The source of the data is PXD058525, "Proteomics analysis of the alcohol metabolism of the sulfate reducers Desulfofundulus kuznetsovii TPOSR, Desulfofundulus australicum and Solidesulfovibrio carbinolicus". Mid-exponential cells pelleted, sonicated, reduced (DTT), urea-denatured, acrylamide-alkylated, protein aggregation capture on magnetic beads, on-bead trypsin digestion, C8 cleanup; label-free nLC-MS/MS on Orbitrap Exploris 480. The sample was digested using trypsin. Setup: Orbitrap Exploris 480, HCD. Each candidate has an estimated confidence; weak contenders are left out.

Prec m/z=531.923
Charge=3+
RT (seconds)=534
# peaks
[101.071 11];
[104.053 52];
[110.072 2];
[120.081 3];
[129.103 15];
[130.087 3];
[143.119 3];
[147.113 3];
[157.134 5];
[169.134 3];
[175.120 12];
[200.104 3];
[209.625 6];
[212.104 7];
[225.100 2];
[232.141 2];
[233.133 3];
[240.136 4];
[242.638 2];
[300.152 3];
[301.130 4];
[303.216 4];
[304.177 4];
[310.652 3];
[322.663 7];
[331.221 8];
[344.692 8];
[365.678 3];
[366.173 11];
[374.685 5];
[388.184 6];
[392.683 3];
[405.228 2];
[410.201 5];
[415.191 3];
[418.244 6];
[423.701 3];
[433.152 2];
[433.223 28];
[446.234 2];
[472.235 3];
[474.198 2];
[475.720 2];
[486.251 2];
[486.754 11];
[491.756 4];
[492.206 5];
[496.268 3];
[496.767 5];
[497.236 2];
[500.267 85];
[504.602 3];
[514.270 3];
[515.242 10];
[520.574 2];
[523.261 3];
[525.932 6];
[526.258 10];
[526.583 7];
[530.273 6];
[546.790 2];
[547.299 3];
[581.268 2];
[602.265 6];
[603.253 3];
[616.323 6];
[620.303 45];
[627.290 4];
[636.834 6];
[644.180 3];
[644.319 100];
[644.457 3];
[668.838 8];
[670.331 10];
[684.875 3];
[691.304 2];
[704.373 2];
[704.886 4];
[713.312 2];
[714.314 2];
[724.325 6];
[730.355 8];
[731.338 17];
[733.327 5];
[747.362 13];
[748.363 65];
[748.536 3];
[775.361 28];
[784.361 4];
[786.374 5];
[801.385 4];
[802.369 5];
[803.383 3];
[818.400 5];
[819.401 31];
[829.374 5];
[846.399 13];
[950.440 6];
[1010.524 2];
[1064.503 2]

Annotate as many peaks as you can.
147.113 y1+
418.244 y3+
209.625 y3++
620.303 y5+
310.652 y5++
748.363 y6+
374.685 y6++
819.401 y7+
410.201 y7++
950.440 y8+
475.720 y8++
581.268 y10++
304.177 b2+
433.223 b3+
530.273 b4+
644.319 b5+
322.663 b5++
775.361 b6+
388.184 b6++
846.399 b7+
423.701 b7++
724.325 b12++
129.103 y1-H2O+
130.087 y1-NH3+
730.355 y6-H2O+
731.338 y6-NH3+
365.678 y6-H2O++
366.173 y6-NH3++
801.385 y7-H2O+
802.369 y7-NH3+
627.290 b5-NH3+
829.374 b7-NH3+
415.191 b7-NH3++
405.228 a3+
616.323 a5+
747.362 a6+
818.400 a7+
200.104 int AQ
212.104 int PN
474.198 int SDRD
101.071 immonium Q
104.053 immonium M
120.081 immonium F

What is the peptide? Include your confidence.
RFEPNMAQSDRDK
Assignment confidence: 0.99

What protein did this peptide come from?
Glycerol kinase (glpK, A0A4P6I2I3, Solidesulfovibrio carbinolicus), residues 467 to 479.

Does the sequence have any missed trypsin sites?
n = 2; after R1 and R11.

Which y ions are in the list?
y1, y3, y5, y6, y7, y8 and y10.